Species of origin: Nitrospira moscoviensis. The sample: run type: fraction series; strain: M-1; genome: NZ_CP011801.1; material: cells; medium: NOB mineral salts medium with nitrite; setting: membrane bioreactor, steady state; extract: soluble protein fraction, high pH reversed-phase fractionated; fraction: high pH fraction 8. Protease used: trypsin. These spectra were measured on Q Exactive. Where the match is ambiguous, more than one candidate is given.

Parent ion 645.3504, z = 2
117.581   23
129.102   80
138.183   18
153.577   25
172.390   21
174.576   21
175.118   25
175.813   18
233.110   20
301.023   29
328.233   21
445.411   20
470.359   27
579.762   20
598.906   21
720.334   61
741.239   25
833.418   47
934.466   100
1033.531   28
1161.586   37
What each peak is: {"y1": 175.118, "y7": 720.334, "y8": 833.418, "y9": 934.466, "y10": 1033.531, "y12": 1161.586}
What it could be:
  KGAVTIATNMAGR, 99%
Calculated mass: 1288.6922 Da | Mass error: -4.6 ppm | Matched intensity: 43% | Residues whose order the peaks leave open: G2-A3, A7-G12